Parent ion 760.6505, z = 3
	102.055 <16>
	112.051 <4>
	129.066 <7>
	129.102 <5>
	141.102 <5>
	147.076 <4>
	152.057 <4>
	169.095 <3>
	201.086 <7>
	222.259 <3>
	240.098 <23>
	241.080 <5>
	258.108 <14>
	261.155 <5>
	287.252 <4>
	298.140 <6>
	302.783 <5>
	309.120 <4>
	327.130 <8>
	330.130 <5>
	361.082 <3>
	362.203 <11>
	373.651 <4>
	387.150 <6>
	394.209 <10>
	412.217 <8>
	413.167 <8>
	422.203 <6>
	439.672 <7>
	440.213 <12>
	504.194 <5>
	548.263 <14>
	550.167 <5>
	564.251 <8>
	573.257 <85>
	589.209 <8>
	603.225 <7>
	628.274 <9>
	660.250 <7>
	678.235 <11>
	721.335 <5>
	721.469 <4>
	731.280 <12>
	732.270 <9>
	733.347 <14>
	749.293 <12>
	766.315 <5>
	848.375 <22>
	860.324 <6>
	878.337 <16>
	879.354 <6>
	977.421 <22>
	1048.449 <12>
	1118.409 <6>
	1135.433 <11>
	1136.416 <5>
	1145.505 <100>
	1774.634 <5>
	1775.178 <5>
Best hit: EQSIC(+45.99)AAEEQPAEDGQGETNK [99%]
PTMs: methylthio (MMTS) blocking on C5
Chemical formula: C89H142N26O40S2
Calculated monoisotopic mass: 2278.9318 Da
Mass error: -0.9 ppm
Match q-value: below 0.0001
From protein: Translocation protein SEC63 homolog (SEC63, Q9UGP8)
Position in protein: 486-506
Taxon: Homo sapiens
Peak identities:
1145.505 y(11)
573.257 y(11)(2+)
240.098 b(2)-H2O
848.375 y(8)
977.421 y(9)
878.337 b(8)
102.055 a(1)
258.108 b(2)
733.347 y(7)
548.263 y(5)
1048.449 y(10)
440.213 b(4)-H2O
749.293 b(7)
731.280 b(7)-H2O
362.203 y(3)
1135.433 b(10)
732.270 b(7)-NH3
628.274 y(12)-H2O(2+)
413.167 internal PAED
564.251 y(11)-H2O(2+)
327.130 b(3)-H2O
589.209 b(5)-H2O
660.250 b(6)-H2O
201.086 internal AE
298.140 internal PAE
1118.409 b(10)-NH3
860.324 b(8)-H2O
387.150 internal EEQ
241.080 b(2)-NH3
330.130 internal AEE
141.102 internal PA-CO
129.102 y(1)-H2O
261.155 y(2)
169.095 internal PA

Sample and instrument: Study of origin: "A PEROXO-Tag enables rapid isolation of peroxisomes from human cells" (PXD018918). The material is from Homo sapiens. Experimental condition: strain: HEK293T; material: whole-cell lysate; extract: none (whole-cell digest); pool: Control-PEROXO and HA-PEROXO cells combined, high pH fractionated. Digestion protease: trypsin. Instrument for these spectra: Q Exactive HF-X.